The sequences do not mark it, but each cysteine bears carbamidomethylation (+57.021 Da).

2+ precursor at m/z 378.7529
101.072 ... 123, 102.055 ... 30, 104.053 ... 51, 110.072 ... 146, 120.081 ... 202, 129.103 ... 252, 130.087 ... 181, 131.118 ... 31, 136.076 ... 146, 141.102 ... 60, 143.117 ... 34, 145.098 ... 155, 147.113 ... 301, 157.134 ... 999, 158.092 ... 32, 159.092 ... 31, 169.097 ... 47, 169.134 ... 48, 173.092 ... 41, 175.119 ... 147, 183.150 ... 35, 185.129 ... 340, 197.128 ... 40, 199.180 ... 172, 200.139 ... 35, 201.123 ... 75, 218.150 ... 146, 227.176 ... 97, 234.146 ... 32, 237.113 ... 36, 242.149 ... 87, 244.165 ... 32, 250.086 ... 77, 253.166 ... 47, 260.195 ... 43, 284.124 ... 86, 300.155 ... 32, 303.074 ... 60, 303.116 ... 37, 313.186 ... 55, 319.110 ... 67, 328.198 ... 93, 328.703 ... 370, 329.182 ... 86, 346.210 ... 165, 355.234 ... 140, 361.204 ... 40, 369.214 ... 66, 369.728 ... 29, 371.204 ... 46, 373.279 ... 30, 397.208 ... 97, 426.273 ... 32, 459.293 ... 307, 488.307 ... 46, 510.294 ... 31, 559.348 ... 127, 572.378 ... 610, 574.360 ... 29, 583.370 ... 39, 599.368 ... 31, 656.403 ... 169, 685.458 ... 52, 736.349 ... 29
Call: ALLLQAK [99%]
Molecular formula: C35H65N9O9; Theoretical neutral mass: 755.4905 Da; Backbone bonds with an ion: 6 of 6; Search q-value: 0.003; Stretches of unproven order: none
Fragment ions: {"147.113": "y1", "218.150": "y2", "346.210": "y3", "459.293": "y4", "572.378": "y5", "685.458": "y6", "185.129": "b2", "129.103": "y1-H2O", "130.087": "y1-NH3", "200.139": "y2-H2O", "201.123": "y2-NH3", "328.198": "y3-H2O", "329.182": "y3-NH3", "157.134": "a2", "199.180": "int. LL-CO", "227.176": "int. LL", "242.149": "int. LQ", "313.186": "int. LQA", "355.234": "int. LLQ", "426.273": "int. LLQA", "101.072": "immonium Q"}

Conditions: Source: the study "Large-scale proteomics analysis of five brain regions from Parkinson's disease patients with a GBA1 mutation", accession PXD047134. Material from Homo sapiens was analysed. Proteolysis was carried out with trypsin. Instrument = Q Exactive HF; fragmentation = HCD.